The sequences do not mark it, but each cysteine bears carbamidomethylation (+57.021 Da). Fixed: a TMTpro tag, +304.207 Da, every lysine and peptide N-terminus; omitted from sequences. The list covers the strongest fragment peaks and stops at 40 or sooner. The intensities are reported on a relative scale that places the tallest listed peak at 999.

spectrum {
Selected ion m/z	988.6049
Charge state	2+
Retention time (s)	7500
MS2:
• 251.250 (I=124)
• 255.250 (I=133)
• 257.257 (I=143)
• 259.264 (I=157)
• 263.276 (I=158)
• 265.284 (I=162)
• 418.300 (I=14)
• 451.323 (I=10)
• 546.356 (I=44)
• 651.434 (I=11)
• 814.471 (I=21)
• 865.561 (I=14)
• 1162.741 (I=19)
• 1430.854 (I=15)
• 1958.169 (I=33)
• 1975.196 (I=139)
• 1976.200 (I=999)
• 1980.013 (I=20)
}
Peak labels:
b1	418.300
y1	451.323
b2	546.356
y3	651.434
b5	814.471
y5	865.561
y8	1162.741
y11	1430.854
precursor	1976.200
Top hit: IQPGNPSLTLSLK
Match probability: 90%
Molecular formula: C77[13C]14H156N18[15N]4O25; Theoretical neutral mass: 1975.1963 Da; Error: -0.5 ppm; Bond coverage: 6 of 12; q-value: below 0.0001

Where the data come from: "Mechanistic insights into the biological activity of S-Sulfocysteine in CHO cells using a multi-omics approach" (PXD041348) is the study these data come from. Sample species: Cricetulus griseus. Sample details: run type: fraction series; strain: CHO-K1 GS; material: cells; extract: tryptic peptides, high pH reversed-phase fraction; fraction: fraction 4. Enzyme: trypsin. Spectra were acquired on timsTOF Pro.